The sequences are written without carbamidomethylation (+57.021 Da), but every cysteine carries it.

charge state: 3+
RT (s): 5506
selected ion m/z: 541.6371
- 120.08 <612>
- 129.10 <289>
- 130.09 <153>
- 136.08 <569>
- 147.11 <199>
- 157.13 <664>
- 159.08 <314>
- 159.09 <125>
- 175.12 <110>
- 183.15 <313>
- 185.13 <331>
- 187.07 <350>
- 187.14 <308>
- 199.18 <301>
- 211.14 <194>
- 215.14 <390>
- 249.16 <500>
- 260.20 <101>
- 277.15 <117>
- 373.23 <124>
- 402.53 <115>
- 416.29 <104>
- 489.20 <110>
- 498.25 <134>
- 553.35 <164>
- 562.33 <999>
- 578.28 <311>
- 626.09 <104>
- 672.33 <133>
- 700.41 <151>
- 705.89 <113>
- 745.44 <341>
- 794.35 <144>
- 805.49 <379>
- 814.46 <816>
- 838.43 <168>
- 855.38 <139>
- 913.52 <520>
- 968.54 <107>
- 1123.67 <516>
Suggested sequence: LAGEEPLVNFHVGLK
ID confidence: near certain
PTMs: none
Monoisotopic mass: 1621.8828 Da
Bond coverage: 9 of 14
Protein match: Telomere-associated protein RIF1 (Rif1, Q6PR54)
Location: 1761-1775
Protein's organism: Mus musculus
Neutral mass: 1621.889 Da
Order not fixed by the main ion series: L1-A2, G3-E5, P6-L7, V12-G13
Peak identities: 562.33 is y10++, 814.46 is y7, 157.13 is a2, 120.08 is immonium F, 913.52 is y8, 1123.67 is y10, 187.07 is int GE, 185.13 is b2, 159.08 is int GE-CO, 183.15 is int PL-CO, 129.10 is y1-H2O, 147.11 is y1, 211.14 is int PL, 553.35 is y5, 130.09 is y1-NH3, 700.41 is y6, 498.25 is int VNFH, 416.29 is y4, 260.20 is y2

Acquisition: Organism of origin: Mus musculus. Sample details: strain: EMT6; tumor type: breast cancer; extract: membrane-enriched fraction. The proteins had been digested by trypsin. MS2 spectra: HCD, acquired on Q Exactive.